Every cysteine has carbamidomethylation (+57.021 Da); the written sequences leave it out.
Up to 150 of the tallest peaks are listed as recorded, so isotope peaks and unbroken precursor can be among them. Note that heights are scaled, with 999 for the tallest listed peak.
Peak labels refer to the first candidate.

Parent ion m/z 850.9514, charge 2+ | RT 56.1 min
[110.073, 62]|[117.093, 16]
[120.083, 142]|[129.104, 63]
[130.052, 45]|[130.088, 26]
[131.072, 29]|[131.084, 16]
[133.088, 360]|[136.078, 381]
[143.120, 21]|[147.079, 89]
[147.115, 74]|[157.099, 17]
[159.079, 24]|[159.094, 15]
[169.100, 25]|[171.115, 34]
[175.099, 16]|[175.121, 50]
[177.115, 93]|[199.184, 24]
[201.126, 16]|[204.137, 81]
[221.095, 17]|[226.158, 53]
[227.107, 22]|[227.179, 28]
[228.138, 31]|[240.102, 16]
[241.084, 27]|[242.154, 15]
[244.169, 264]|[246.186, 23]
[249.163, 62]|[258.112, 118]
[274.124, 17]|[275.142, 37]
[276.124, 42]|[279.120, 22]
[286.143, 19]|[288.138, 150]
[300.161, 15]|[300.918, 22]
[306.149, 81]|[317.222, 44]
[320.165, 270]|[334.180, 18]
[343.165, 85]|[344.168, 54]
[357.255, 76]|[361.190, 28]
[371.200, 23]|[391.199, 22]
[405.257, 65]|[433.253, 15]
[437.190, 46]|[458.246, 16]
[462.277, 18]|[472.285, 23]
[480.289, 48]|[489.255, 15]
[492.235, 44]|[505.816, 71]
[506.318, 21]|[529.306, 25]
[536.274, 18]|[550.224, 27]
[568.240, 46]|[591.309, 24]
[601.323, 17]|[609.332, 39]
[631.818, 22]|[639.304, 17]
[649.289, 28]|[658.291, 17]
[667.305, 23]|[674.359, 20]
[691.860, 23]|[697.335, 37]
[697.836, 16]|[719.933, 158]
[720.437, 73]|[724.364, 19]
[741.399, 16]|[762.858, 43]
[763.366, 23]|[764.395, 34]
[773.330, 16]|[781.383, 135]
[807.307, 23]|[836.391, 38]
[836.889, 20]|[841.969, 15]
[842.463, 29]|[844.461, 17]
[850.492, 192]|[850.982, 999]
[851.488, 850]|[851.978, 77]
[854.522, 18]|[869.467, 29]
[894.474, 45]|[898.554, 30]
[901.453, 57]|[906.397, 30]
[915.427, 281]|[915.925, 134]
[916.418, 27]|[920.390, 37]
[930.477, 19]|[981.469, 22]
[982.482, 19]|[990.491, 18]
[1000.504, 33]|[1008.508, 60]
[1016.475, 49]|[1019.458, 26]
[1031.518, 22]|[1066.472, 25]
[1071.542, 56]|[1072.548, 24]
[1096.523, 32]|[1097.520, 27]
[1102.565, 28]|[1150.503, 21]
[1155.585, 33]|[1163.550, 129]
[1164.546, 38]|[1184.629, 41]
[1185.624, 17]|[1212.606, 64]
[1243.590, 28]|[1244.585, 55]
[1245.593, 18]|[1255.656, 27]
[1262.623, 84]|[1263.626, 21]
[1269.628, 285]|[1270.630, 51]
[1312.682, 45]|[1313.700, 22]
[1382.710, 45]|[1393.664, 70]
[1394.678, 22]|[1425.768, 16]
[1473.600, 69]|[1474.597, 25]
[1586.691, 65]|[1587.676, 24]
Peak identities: Imm-Y = 136.078 | y2-H2O = 258.112 | y1 = 147.079 | Imm-H = 110.073 | b9 = 1071.542 | y1-NH3 = 130.052 | b12 = 1312.682 | b8-NH3++ = 492.235 | y2 = 276.124 | b10 = 1184.629 | b8 = 1000.504 | b7 = 869.467 | b11 = 1255.656 | b9 13C = 1072.548 | y3-H2O = 371.200 | b9++ = 536.274 | b10 13C = 1185.624 | b6 = 741.399 | a2 = 201.126 | b13 = 1425.768
Potential peptides:
1. IDYIVHQMALAGLEQ (prob. 0.85)
2. anything else (prob. 0.15)
Modified residues: none
Molecular formula: C76H121N19O23S
Share of listed intensity explained: 12%
Bond coverage: 9 of 14
From protein: Aldehyde-alcohol dehydrogenase (CKN69_12380, A0A2R8A1J6)
Location: 42-56
Organism: Carnobacterium divergens
Neutral mass: 1699.888 Da
Order not fixed by the main ion series: I1-H6

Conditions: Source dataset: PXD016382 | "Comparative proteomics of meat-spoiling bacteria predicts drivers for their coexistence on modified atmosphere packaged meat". Digestion was done with trypsin. Instrument: Q Exactive HF-X; fragmentation: HCD.